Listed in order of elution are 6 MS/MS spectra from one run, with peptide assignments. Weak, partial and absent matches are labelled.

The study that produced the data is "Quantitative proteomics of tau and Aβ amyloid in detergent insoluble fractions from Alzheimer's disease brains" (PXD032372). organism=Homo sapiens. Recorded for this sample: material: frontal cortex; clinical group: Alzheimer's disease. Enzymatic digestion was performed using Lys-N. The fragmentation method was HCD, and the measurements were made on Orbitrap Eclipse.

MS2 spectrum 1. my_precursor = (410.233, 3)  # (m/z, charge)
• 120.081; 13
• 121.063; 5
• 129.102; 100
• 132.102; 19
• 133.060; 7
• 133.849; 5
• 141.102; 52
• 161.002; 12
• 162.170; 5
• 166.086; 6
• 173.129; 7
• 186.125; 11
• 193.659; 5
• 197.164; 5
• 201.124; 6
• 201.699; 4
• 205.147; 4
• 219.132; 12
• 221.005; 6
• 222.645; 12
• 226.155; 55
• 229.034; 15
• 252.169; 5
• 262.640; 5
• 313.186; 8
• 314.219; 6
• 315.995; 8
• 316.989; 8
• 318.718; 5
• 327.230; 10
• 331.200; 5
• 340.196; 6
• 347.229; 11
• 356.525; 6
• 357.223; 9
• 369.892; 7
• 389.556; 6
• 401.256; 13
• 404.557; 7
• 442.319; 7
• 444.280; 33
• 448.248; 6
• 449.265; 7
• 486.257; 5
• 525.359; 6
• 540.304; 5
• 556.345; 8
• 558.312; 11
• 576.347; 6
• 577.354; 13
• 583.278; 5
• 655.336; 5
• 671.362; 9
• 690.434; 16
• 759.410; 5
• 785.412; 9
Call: GKKLEDNPKSL, likely or KK(+57.02)LEDNPKSL, unlikely
Assignments, assuming the first:
y1	132.102
y2	219.132
y3	347.229
y4	444.280
y4 2+	222.645
b2	186.125
b3	314.219
b5	556.345
b6	671.362
b7	785.412
y2-H2O	201.124
y6-H2O	655.336
b4-H2O 2+	205.147
parent-NH3 3+	404.557
int. PKS	313.186
int. NPK	340.196
int. KLED	486.257

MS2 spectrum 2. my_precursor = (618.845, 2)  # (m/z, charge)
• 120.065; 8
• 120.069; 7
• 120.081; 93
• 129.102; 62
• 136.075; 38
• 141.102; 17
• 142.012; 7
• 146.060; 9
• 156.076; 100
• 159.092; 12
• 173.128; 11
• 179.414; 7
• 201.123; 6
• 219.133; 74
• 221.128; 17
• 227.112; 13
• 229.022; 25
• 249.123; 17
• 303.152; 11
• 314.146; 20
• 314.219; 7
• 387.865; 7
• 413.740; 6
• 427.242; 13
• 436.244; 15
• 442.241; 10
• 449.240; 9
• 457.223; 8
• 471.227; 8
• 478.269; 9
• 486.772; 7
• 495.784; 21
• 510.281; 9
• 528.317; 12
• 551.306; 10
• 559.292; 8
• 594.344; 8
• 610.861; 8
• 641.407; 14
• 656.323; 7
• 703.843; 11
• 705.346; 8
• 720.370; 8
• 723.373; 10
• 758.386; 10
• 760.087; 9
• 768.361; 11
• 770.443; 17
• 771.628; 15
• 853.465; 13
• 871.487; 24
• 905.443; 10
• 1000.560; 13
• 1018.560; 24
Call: KK(+57.02)DVLETFTV, likely or KKD(+57.02)VLETFTV, unlikely
Assignments, assuming the first:
y2	219.133
b2	314.219
b4	528.317
b5	641.407
b6	770.443
b7	871.487
b7 2+	436.244
b8	1018.560
y2-H2O	201.123
y4-H2O	449.240
b7-H2O	853.465
b7-H2O 2+	427.242
b8-H2O	1000.560
b9-H2O 2+	551.306
immonium F	120.081

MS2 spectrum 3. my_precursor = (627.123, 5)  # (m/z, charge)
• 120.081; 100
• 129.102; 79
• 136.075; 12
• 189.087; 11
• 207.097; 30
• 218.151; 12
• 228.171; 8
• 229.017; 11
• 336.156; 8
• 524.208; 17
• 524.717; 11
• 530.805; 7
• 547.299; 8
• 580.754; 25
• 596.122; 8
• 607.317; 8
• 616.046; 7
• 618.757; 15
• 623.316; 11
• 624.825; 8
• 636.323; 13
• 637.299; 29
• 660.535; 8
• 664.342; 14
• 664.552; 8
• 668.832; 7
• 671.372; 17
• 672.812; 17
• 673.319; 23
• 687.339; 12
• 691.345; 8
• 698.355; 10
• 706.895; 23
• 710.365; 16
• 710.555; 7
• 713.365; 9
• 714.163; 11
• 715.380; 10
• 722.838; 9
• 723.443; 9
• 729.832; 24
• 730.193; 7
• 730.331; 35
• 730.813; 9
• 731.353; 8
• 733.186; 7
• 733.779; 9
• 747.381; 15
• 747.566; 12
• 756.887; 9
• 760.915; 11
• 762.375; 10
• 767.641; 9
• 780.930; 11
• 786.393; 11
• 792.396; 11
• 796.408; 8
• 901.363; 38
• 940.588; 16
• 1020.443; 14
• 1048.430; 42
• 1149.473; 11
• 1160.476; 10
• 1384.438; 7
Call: KC(+57.02)HDFQC(+57.02)ALLANLFASEGQPGKVIEVKA as its M+1 isotope, probable
Explained intensity: 36%
From protein: Ester hydrolase C11orf54 (C11orf54, Q9H0W9)
Organism: Homo sapiens
Assignments:
y2	218.151
y9	940.588
y13 2+	671.372
y14 2+	706.895
b8 2+	524.208
b9	1160.476
b9 2+	580.754
b10 2+	637.299
b11 2+	672.812
b12 2+	729.832
parent-H2O 5+	623.316
immonium F	120.081
b11 2+ isotope	673.319
b12 2+ isotope	730.331

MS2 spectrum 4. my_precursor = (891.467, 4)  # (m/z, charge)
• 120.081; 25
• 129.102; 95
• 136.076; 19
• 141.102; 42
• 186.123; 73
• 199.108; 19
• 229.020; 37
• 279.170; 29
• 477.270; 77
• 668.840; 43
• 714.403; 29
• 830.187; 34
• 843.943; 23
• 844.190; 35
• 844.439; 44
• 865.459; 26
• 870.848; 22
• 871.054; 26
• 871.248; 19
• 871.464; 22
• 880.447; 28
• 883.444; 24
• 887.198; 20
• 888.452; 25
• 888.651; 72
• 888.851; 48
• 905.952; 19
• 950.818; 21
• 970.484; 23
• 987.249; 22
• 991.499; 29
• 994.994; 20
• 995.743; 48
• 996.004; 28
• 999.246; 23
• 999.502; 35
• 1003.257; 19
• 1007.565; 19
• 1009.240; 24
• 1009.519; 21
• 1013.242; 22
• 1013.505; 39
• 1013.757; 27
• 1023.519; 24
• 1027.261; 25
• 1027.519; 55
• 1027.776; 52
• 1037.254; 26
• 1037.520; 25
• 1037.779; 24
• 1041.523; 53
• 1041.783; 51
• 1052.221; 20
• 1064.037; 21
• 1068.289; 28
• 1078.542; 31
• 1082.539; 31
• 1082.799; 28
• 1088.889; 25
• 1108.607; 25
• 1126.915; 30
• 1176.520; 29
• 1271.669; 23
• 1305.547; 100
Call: K(+57.02)LLEGEETRFSTFAGSITGPLYTHRPPITISS, unlikely or (+57.02)-KLLEGEETRFSTFAGSITGPLYTHRPPITISS, unlikely or KLLE(+57.02)GEETRFSTFAGSITGPLYTHRPPITISS, unlikely or KLLEGE(+57.02)ETRFSTFAGSITGPLYTHRPPITISS, unlikely
Assignments, assuming the first:
y7	714.403
y9	1007.565
y10	1108.607
y11	1271.669
y30 3+	1088.889
b16 2+	905.952
b19 2+	1041.523
b2-H2O 2+	141.102
parent-NH3 4+	887.198
immonium F	120.081
immonium Y	136.076

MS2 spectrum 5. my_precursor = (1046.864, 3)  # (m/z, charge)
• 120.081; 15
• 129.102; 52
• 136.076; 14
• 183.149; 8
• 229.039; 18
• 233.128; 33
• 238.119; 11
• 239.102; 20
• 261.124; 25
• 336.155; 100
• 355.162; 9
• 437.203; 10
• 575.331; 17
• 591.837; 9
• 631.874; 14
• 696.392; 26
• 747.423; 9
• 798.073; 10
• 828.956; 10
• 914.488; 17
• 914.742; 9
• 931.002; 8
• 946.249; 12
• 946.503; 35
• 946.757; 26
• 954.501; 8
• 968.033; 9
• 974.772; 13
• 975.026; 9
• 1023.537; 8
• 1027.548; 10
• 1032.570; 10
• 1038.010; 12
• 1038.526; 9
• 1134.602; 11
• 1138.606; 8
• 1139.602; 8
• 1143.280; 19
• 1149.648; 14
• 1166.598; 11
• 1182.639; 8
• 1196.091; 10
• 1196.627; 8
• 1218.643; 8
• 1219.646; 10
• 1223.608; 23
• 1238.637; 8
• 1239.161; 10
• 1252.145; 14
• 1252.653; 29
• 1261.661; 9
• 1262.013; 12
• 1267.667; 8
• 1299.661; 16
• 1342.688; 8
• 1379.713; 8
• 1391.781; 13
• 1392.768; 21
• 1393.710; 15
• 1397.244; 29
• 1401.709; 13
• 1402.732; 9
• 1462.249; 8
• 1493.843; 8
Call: KVPSRVTNGELLAQYMADAASELGPTTPYG as its M+2 isotope, possible
Assignments:
y2	239.102
y3	336.155
y4	437.203
b14	1493.843
b14 2+	747.423
b15 2+	828.956
immonium Y	136.076

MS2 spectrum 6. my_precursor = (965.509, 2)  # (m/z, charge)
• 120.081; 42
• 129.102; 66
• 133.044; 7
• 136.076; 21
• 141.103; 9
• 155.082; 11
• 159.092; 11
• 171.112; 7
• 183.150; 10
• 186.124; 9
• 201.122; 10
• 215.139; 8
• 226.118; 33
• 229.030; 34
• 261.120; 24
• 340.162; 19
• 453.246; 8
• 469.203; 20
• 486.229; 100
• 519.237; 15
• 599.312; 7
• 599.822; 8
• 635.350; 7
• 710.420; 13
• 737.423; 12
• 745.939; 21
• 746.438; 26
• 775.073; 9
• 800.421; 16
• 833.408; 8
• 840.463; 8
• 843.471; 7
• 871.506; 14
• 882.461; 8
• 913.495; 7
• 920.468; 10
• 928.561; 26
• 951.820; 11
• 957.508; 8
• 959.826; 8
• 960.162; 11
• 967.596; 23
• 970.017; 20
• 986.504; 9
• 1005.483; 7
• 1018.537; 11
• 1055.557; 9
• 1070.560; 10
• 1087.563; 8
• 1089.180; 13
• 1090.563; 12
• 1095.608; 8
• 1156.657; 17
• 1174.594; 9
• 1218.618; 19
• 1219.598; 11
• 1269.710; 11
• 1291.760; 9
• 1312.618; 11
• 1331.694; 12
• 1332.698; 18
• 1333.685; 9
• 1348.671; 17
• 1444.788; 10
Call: KTID(+57.02)WVAFAEIIPQNQ, unlikely or K(+57.02)TIDWVAFAEIIPQNQ, unlikely or (+57.02)-KTIDWVAFAEIIPQNQ, unlikely
Assignments, assuming the first:
y2	261.120
y4	486.229
y5	599.312
b6	800.421
b8	1018.537
b10	1218.618
b11	1331.694
b12	1444.788
y4-NH3	469.203
int. PQN	340.162
int. IPQN	453.246
immonium F	120.081
immonium W	159.092
b11 isotope	1332.698